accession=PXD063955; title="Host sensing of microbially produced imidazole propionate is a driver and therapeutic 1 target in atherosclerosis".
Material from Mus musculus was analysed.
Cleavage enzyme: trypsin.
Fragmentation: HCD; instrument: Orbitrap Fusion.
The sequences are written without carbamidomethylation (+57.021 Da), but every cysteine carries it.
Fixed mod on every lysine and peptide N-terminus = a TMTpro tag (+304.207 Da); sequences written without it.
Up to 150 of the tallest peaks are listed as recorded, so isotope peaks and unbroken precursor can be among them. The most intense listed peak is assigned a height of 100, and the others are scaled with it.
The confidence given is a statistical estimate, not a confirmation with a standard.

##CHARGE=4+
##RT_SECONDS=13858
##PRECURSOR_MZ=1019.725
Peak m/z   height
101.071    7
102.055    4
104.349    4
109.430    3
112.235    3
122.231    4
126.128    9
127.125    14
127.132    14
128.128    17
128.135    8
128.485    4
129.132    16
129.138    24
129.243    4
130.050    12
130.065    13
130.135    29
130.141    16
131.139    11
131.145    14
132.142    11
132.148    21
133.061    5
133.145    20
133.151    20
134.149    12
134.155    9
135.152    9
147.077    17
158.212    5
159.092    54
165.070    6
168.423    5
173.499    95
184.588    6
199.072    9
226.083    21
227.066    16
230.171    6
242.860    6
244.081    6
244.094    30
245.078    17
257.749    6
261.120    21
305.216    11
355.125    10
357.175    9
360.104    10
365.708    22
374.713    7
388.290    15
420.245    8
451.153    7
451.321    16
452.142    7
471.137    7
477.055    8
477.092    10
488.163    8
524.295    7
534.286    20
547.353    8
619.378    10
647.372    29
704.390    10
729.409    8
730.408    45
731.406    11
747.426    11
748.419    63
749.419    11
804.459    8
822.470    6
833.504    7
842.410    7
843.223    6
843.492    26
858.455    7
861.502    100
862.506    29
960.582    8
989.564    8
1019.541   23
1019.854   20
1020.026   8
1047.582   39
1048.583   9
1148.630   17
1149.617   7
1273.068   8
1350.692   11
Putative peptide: DNLTLWTSDM[Oxidation]QGDGEEQNKEALQDVEDENQ
Reliability: 90%
Lower-ranked matches: -
Calculated monoisotopic mass: 4074.8733 Da
Intensity explained: 66%
Backbone bonds with an ion: 10 of 29
Source protein: 14-3-3 protein epsilon (Ywhae, P62259)
Location: 226-255
Protein's organism: Mus musculus
Order not shown by the fragments: S8-D9, M10-E28
Ions assigned:
b5: 861.502
b4: 748.419
imm. W: 159.092
b4-H2O: 730.408
b6: 1047.582
y2-NH3: 244.094
b3: 647.372
reporter ion: 130.135
b5 iso1: 862.506
b5-H2O: 843.492
reporter ion: 129.138
y2: 261.120
reporter ion: 132.148
reporter ion: 133.145
reporter ion: 133.151
b2: 534.286
y1: 147.077
b7: 1148.630
ED internal: 245.078
reporter ion: 128.128
reporter ion: 130.141
reporter ion: 129.132
ED-H2O internal: 227.066
reporter ion: 127.125
reporter ion: 131.145
reporter ion: 127.132
reporter ion: 134.149
reporter ion: 131.139
b4 iso1: 749.419
b9: 1350.692
tag ion: 305.216
reporter ion: 132.142
b4-H2O iso1: 731.406
a3: 619.378
reporter ion: 134.155
b6 iso1: 1048.583
reporter ion: 135.152
LQD internal: 357.175
reporter ion: 126.128
EQNK internal: 804.459
reporter ion: 128.135
NK internal: 547.353
b1: 420.245
y4-NH3: 488.163
imm. Q: 101.071
a5: 833.504
TSDM[Oxidation] internal: 451.153
imm. E: 102.055